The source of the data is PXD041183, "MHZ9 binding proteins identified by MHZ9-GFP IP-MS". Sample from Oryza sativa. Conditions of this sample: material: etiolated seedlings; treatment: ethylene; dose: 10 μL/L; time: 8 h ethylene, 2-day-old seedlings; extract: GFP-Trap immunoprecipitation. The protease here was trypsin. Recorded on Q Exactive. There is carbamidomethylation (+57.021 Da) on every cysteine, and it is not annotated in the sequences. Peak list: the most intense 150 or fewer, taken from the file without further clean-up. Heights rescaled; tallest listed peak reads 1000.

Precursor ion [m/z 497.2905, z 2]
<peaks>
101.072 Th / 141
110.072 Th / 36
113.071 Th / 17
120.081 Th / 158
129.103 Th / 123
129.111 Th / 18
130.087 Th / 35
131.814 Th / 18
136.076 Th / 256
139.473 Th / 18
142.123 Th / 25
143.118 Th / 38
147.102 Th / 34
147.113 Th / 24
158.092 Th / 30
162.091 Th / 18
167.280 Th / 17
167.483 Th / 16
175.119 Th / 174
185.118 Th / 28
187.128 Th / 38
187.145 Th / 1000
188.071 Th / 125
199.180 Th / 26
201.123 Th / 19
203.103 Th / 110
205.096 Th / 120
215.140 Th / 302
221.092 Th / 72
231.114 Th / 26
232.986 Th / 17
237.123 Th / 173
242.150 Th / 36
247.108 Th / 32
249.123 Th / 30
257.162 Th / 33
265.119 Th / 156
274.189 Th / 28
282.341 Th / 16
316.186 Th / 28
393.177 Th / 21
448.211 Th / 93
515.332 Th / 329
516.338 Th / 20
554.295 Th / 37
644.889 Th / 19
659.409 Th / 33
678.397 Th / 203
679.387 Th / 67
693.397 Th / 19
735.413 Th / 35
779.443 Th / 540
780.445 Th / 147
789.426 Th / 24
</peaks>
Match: TLTYGAIVR [high, 98%]
Precursor mass error: +1.0 ppm | Matched intensity: 69% | From protein: Trafficking protein particle complex subunit (P0524G08.123, B9F8X1) | Position in protein: 26-34 | Protein's organism: Oryza sativa | Neutral mass: 992.566 Da | Specificity: one end was not made by the enzyme | Order taken from the database: T1-L2, G5-I7
Peak identities:
136.076,immonium Y
158.092,y(1)-NH3+
175.119,y(1)+
187.145,a(2)+
215.140,b(2)+
221.092,internal YG
237.123,internal TY-CO
242.150,internal GAI
247.108,internal TY-H2O
257.162,y(2)-NH3+
265.119,internal TY
274.189,y(2)+
316.186,b(3)+
393.177,internal TYGA
515.332,y(5)+
516.338,y(5)+ isotope
678.397,y(6)+
779.443,y(7)+
780.445,y(7)+ isotope